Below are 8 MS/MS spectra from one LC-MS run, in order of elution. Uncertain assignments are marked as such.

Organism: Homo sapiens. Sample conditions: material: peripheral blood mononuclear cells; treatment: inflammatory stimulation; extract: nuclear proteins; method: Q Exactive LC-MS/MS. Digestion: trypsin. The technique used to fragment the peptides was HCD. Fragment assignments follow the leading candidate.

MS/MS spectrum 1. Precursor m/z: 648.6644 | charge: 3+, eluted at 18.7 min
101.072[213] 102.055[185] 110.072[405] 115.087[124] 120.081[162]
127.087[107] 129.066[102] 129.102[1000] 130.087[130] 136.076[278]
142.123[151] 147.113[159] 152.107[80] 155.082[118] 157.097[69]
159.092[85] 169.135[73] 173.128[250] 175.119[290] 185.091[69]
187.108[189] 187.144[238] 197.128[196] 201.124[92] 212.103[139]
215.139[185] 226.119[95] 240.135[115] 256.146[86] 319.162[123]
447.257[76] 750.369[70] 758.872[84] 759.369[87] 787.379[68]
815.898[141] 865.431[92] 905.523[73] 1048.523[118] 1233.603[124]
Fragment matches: y1 at 147.113 | y3 at 319.162 | y4 at 447.257 | y9 at 1048.523 | y11 at 1233.603 | y13++ at 758.872 | y14++ at 787.379 | y15++ at 815.898 | y16++ at 865.431 | b2 at 215.139 | y1-H2O at 129.102 | y1-NH3 at 130.087 | y13-NH3++ at 750.369 | b2-H2O at 197.128 | a2 at 187.144 | int. GGP at 212.103 | immonium Q at 101.072 | immonium E at 102.055 | immonium W at 159.092 | y13++ M+1 at 759.369
Assignment: LTVGGPWGQSQEKEKGDK (almost certain)
Formula: C84H134N24O29
Bonds covered: 9 of 17
Protein: FYN-binding protein 1 (FYB1, O15117)

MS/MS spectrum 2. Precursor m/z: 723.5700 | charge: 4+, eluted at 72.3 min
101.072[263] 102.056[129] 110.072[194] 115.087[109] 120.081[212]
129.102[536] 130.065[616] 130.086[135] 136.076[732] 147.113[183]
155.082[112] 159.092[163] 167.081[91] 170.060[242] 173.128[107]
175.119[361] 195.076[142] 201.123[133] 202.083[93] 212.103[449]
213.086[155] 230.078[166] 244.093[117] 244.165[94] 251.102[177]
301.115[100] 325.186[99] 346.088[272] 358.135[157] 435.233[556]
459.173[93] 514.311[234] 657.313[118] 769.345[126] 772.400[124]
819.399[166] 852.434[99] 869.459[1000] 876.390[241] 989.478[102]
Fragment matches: y1 at 175.119 | y4 at 514.311 | y7 at 772.400 | y8 at 869.459 | y8++ at 435.233 | y13++ at 657.313 | y16++ at 819.399 | b2 at 230.078 | b3 at 358.135 | y8-NH3 at 852.434 | a2 at 202.083 | int. PG at 155.082 | int. LS-CO at 173.128 | int. LS at 201.123 | int. NP at 212.103 | int. DP at 213.086 | int. DQ at 244.093 | int. QGD at 301.115 | int. PNL at 325.186 | immonium Q at 101.072 | immonium Y at 136.076 | immonium W at 159.092
Assignment: NDQDTWDYTNPNLSGQGDPGSNPNKR via the M+1 peak (more likely than not); alternatively NDQDTWDYTN[Deamidated]PNLSGQGDPGSNPNKR (less likely)
Protein: Heterogeneous nuclear ribonucleoprotein L (HNRNPL, P14866)

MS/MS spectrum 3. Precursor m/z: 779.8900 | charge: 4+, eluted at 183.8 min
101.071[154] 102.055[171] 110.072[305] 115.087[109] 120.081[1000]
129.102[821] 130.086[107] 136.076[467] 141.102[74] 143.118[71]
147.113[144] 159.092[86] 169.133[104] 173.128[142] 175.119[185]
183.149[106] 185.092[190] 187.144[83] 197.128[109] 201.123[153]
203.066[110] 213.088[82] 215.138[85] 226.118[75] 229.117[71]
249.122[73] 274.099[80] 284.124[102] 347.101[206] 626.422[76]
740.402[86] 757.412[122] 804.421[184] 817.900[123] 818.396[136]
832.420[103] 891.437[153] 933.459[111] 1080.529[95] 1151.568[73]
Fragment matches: y1 at 147.113 | y8 at 804.421 | y9 at 933.459 | y10 at 1080.529 | y11 at 1151.568 | b2++ at 129.102 | b14++ at 817.900 | b15++ at 891.437 | y1-NH3 at 130.086 | int. SD at 203.066 | immonium E at 102.055 | immonium F at 120.081 | immonium Y at 136.076 | b14++ M+1 at 818.396
Assignment: KKEDEKAAAEIYEEFLAAFEGSDGNKVK (highly likely)
Formula: C138H214N34O48
Bonds covered: 8 of 27
Protein: U2 snRNP-associated SURP motif-containing protein (U2SURP, O15042)

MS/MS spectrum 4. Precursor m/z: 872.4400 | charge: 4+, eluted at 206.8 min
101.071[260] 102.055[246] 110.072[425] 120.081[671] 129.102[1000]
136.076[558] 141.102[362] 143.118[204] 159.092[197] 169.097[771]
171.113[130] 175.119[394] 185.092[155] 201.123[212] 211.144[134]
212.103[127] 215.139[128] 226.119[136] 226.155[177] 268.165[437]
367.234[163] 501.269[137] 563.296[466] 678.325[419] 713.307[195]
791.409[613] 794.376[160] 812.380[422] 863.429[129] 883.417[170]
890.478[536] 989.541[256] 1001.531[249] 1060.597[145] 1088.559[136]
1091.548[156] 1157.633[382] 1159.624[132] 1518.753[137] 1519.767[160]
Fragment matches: y1 at 175.119 | y5 at 563.296 | y6 at 678.325 | y7 at 791.409 | y8 at 890.478 | y9 at 989.541 | y10 at 1060.597 | y11 at 1157.633 | b9 at 1091.548 | b13 at 1518.753 | y17-H2O++ at 863.429 | b28-NH3++ at 1519.767 | int. AP-CO at 141.102 | int. VA-CO at 143.118 | int. AP at 169.097 | int. VA at 171.113 | int. PK at 226.155 | int. VAP at 268.165 | int. VPAV at 367.234 | immonium Q at 101.071 | immonium E at 102.055 | immonium H at 110.072 | immonium Y at 136.076
Assignment: DSKAYYHLLEQVAPKGDEEGVPAVVIDMSGLR (highly likely)
Formula: C154H244N40O50S
Bonds covered: 10 of 31
Protein: Plastin-2 (LCP1, P13796)

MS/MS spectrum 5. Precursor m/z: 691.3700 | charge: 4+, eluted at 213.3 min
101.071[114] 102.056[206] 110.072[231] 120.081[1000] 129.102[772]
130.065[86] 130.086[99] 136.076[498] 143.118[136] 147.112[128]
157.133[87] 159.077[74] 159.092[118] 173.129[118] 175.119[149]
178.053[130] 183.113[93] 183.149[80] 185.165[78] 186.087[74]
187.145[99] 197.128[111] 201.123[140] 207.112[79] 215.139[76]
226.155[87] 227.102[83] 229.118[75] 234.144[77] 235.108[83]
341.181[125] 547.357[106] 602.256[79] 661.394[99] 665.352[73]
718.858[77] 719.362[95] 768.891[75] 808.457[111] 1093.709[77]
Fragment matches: y1 at 147.112 | y2 at 234.144 | y7 at 808.457 | b2 at 226.155 | b3 at 341.181 | b14++ at 718.858 | y1-H2O at 129.102 | y1-NH3 at 130.086 | immonium E at 102.056 | immonium F at 120.081 | b14++ M+1 at 719.362
Assignment: KPDPNIKNNAASEGVLASFFNSLLSK via the M+1 peak (highly likely)
Formula: C123H197N33O39
Bonds covered: 6 of 25
Protein: Cytoplasmic dynein 1 light intermediate chain 2 (DYNC1LI2, O43237)

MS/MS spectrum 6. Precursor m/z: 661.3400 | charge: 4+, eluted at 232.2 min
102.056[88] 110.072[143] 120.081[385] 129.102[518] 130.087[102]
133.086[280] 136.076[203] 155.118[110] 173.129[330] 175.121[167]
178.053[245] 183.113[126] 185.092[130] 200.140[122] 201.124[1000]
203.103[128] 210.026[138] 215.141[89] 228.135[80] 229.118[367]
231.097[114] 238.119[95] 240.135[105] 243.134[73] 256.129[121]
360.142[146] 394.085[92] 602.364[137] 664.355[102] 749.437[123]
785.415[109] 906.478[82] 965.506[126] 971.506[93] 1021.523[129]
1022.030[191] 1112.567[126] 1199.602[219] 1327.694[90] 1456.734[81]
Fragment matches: y1 at 175.121 | y5 at 602.364 | y6 at 749.437 | y8 at 965.506 | y9 at 1112.567 | y10 at 1199.602 | y11 at 1327.694 | y11++ at 664.355 | y12 at 1456.734 | y13++ at 785.415 | y15++ at 906.478 | y17++ at 1021.523 | b2 at 229.118 | a2 at 201.124 | int. TT-H2O at 185.092 | int. TT at 203.103 | int. TE at 231.097 | int. EI at 243.134 | int. TEE at 360.142 | immonium E at 102.056 | immonium F at 120.081 | y17++ M+1 at 1022.030
Assignment: N[Deamidated]LATTVTEEILEKSFSEFGKLER (more likely than not); alternatively NLATTVTEEILEKSFSEFGKLER via the M+1 peak (less likely)
The 1 Da shift has two readings: isotope or deamidation.
Protein: Heterogeneous nuclear ribonucleoprotein R (HNRNPR, O43390)

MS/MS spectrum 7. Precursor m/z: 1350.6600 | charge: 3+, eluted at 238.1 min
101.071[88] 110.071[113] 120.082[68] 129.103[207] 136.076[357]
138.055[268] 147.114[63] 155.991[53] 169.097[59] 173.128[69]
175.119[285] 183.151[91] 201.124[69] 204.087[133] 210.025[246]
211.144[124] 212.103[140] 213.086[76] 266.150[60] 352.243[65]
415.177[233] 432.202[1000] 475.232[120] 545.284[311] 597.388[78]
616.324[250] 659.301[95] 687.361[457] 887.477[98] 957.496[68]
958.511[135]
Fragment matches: y1 at 175.119 | y3 at 432.202 | y4 at 545.284 | y5 at 616.324 | y6 at 687.361 | y8 at 887.477 | y9 at 958.511 | b2 at 201.124 | y3-NH3 at 415.177 | a2 at 173.128 | int. PL-CO at 183.151 | int. PL at 211.144 | int. PN at 212.103 | int. N[Deamidated]P at 213.086 | immonium Q at 101.071 | immonium Y at 136.076
Assignment: VTEELWQAALSTLN[Deamidated]PNPTDSC[Carbamidomethyl]PLYLNYATVAALPC[Carbamidomethyl]R (less likely); alternatively VTEELWQAALSTLNPN[Deamidated]PTDSC[Carbamidomethyl]PLYLNYATVAALPC[Carbamidomethyl]R (less likely); alternatively VTEELWQ[Deamidated]AALSTLNPNPTDSC[Carbamidomethyl]PLYLNYATVAALPC[Carbamidomethyl]R (less likely); alternatively VTEELWQAALSTLNPNPTDSC[Carbamidomethyl]PLYLN[Deamidated]YATVAALPC[Carbamidomethyl]R (less likely)
The fragments leave the site open.

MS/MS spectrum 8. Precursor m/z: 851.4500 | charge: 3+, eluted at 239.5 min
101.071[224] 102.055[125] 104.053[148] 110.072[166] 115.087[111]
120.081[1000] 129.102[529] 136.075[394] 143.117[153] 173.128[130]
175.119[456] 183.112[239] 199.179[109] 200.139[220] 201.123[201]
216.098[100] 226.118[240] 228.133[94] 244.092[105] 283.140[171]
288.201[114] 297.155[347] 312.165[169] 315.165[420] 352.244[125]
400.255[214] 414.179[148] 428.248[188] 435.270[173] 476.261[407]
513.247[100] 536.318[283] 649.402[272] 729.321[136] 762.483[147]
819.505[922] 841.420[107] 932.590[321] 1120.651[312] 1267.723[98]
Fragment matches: y1 at 175.119 | y2 at 288.201 | y3 at 435.270 | y4 at 536.318 | y5 at 649.402 | y6 at 762.483 | y7 at 819.505 | y8 at 932.590 | y10 at 1120.651 | y11 at 1267.723 | b2 at 201.123 | b3 at 315.165 | b4 at 428.248 | b8 at 841.420 | b2-H2O at 183.112 | b3-H2O at 297.155 | a2 at 173.128 | a4 at 400.255 | int. NI-CO at 200.139 | int. TN at 216.098 | int. PQ at 226.118 | int. NI at 228.133 | int. DQ at 244.092 | int. PQG at 283.140 | int. PQGM at 414.179 | int. PQGMV at 513.247 | immonium Q at 101.071 | immonium M at 104.053 | immonium F at 120.081
Assignment: VTNIPQGMVTDQFGMIGLLTFIR via the M+1 peak (more likely than not); alternatively VTNIPQGMVTDQ[Deamidated]FGMIGLLTFIR (less likely)
The 1 Da shift has two readings: isotope or deamidation.
Protein: CCR4-NOT transcription complex subunit 2 (CNOT2, Q9NZN8)